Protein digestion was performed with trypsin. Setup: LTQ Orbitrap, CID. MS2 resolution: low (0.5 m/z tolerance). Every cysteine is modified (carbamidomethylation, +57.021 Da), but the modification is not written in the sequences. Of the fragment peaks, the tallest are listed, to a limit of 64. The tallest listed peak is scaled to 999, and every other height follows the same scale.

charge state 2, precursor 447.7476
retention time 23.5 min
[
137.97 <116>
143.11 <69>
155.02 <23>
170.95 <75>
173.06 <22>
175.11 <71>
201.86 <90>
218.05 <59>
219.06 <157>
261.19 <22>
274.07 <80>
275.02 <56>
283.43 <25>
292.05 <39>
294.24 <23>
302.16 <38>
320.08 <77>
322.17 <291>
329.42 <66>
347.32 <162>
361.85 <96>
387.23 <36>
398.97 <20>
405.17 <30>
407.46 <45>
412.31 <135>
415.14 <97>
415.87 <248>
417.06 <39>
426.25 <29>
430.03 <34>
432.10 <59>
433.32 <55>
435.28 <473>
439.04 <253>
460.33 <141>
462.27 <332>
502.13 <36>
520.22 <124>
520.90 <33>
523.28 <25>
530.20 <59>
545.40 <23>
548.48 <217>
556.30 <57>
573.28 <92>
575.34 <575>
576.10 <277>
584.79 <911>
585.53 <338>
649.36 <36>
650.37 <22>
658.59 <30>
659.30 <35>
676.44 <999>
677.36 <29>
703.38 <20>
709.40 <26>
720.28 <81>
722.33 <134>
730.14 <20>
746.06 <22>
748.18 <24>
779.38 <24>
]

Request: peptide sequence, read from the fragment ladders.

A neutral mass of 893.481 Da follows from the precursor at m/z 447.7476 with charge 2+.

The y series is read from the C-terminus and starts from water plus a proton (19.018):
y1 175.11: +156.09 = R
y2 322.17: +147.06 = F
y3 435.28: +113.11 = L/I
y4 548.48: +113.20 = L/I
y5 676.44: +127.96 = K/Q
Subtracting the last y ion from MH+: 218.05 = a gap that fits A + F, or A + M(+15.99), or M + S (order open)

Take a proton (1.007) as the start and read the b series from the N-terminus:
b2 219.06: +218.05 = a gap that fits A + F, or A + M(+15.99), or M + S (order open)
b3 347.32: +128.26 = K/Q
b4 460.33: +113.01 = L/I
b5 573.28: +112.95 = L/I
b6 720.28: +147.00 = F
Final b -> MH+ less water: 156.20 = R

Reading, N- to C-terminus: [218.05 Da](K/Q)LLFR (unresolved stretches are given as masses). Mass does not tell L from I, so L stands for either.

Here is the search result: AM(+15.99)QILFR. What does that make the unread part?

218.05 Da is AM(+15.99), whose residues add up to 218.073.
The whole peptide comes to 893.479 Da, against 893.481 measured.

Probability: 0.99
Marked peaks: 676.44 (y_5); 435.28 (y_3); 322.17 (y_2); 439.04 (parent-H2O++); 548.48 (y_4); 347.32 (b_3); 219.06 (b_2); 460.33 (b_4); 412.31 (y_6++); 573.28 (b_5); 720.28 (b_6); 175.11 (y_1); 556.30 (b_5-NH3); 677.36 (y_5 isotope); 703.38 (b_6-NH3)